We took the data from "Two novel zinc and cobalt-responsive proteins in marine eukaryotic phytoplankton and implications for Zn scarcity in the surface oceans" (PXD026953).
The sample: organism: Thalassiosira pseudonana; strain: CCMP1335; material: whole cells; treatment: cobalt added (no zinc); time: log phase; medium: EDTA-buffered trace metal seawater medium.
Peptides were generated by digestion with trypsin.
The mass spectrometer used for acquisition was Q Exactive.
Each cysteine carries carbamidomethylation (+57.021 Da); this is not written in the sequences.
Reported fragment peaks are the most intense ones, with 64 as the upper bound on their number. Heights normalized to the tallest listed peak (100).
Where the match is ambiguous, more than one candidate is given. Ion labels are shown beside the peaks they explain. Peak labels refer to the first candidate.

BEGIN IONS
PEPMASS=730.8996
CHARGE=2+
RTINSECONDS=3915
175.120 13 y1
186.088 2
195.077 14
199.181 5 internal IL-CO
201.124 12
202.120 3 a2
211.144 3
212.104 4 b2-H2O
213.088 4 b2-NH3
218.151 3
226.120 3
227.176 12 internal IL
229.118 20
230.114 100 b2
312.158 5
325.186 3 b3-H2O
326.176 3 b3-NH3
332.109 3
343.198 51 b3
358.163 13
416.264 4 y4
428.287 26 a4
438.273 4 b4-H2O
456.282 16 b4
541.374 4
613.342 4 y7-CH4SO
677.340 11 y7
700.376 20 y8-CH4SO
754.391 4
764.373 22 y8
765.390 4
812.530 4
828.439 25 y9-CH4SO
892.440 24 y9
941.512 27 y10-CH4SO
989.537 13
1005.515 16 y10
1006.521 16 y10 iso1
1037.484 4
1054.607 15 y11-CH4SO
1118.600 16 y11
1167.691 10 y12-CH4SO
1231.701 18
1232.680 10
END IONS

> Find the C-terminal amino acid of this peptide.
Arginine [R].

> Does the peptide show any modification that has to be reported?
Yes, the peptide bears oxidation on M10.

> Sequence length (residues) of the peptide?
Residue count: 14.

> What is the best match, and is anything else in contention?
- TQILLQSGGM[Oxidation]GLAR - near certain, 99%

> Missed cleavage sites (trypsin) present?
No, none.